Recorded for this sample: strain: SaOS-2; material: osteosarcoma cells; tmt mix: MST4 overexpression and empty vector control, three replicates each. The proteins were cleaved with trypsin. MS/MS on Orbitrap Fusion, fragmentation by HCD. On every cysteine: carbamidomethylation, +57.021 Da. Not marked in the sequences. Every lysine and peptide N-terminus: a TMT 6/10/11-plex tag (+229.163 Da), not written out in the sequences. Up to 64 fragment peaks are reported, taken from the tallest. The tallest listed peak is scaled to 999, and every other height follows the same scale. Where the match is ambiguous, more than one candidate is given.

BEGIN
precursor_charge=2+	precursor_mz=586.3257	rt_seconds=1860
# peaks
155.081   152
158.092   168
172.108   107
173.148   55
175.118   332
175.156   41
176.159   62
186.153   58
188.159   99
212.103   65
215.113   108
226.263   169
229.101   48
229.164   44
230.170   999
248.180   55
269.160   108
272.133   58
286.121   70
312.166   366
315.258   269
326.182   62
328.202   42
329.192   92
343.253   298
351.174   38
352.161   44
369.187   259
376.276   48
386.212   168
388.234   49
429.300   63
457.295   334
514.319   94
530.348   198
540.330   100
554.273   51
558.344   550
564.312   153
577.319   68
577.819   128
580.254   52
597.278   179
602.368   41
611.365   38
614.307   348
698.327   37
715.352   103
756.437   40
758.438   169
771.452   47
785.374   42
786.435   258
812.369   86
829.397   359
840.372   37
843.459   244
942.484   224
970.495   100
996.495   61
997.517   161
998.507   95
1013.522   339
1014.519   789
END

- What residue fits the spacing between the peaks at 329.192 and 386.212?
  Taking the difference yields 57.020, in agreement with glycine (G), residue mass 57.021.

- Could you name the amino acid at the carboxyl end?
  Arginine, symbol R.

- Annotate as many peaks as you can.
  {"175.118": "y1 +R", "329.192": "y3 +PG", "386.212": "y4 +G", "614.307": "y6 +PM", "715.352": "y7 +T", "829.397": "y8 +N", "343.253": "b1 +L", "457.295": "b2 +N", "558.344": "b3 +T", "786.435": "b5 +PM", "843.459": "b6 +G", "158.092": "y1-NH3", "215.113": "y2-NH3", "312.166": "y3-NH3", "369.187": "y4-NH3", "597.278": "y6-NH3", "698.327": "y7-NH3", "812.369": "y8-NH3", "540.330": "b3-H2O", "315.258": "a1", "429.300": "a2", "530.348": "a3", "758.438": "a5", "577.319": "precursor-H2O^2", "155.081": "internal-GP", "212.103": "internal-GPG", "229.101": "internal-PM", "286.121": "internal-PMG", "230.170": "intact tag"}

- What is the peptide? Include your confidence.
  1) LNTPMGPGR [99%]

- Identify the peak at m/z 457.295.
  Peak m/z 457.295 -> b2: the first 2 residues (LN), charge 1+.